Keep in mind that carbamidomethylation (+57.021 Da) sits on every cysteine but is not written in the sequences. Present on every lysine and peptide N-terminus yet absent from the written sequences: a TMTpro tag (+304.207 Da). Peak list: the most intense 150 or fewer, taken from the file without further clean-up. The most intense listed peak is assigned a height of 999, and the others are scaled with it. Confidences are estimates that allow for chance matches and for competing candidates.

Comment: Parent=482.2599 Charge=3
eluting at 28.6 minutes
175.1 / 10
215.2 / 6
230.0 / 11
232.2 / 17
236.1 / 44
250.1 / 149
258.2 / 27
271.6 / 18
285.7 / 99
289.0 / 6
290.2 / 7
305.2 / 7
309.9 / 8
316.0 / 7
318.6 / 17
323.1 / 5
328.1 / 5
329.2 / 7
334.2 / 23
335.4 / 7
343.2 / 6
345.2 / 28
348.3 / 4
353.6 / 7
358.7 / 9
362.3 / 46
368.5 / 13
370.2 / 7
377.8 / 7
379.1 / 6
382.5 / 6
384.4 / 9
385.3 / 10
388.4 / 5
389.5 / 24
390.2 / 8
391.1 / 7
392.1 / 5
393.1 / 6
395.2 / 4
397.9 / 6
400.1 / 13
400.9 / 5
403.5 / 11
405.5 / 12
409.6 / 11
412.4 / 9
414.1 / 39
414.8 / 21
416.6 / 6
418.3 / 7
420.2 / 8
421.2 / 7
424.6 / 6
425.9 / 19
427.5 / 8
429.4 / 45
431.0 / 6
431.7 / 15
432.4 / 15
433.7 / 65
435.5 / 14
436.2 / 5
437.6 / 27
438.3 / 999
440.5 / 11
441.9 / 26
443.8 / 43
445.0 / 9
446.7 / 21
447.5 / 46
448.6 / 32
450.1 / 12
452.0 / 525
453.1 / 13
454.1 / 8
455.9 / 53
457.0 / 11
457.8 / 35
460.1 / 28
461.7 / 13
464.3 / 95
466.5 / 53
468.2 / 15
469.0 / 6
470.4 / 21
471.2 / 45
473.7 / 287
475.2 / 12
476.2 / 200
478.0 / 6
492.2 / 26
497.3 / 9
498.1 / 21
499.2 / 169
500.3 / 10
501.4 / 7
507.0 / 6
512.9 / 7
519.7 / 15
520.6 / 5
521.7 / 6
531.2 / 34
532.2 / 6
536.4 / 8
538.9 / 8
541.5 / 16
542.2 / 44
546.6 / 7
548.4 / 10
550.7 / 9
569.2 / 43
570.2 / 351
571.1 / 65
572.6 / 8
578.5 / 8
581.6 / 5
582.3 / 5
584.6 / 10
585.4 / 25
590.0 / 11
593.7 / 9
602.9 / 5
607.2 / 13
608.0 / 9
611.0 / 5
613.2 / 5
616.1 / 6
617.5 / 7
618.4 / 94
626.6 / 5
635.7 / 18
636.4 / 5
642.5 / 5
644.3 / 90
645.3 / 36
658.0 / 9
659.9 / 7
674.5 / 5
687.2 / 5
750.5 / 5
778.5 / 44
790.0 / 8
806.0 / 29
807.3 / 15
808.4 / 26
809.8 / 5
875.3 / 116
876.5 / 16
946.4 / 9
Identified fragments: y3+ 345.2 | y5+ 531.2 | y6+ 618.4 | y7+ 778.5 | y8+ 875.3 | y8++ 438.3 | y9++ 473.7 | b1+ 362.3 | b2+ 499.2 | b2++ 250.1 | b3+ 570.2 | b3++ 285.7 | b5++ 414.1 | b6++ 457.8 | a2+ 471.2 | precursor-H2O+++ 476.2 | b2+ iso1 500.3 | y5+ iso1 532.2 | b3+ iso1 571.1
Putative peptide: GHAPCSSVLGR (prob. 0.99)
Mods: only the fixed ones; Formula: C54[13C]7H102N18[15N]2O18S; Precursor mass error: +0.1 ppm; Cleavages seen: 7 of 10; Source protein: Latent-transforming growth factor beta-binding protein 2 (LTBP2, Q14767); Taxon: Homo sapiens; Measured neutral mass: 1443.758 Da; Residues whose order the peaks leave open: S7-V8, L9-R11

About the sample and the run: The material is from Homo sapiens. Peptides were generated by digestion with trypsin. How were the spectra acquired? On Orbitrap Fusion Lumos, using CID. Expect fragment mass errors of up to 0.5 m/z.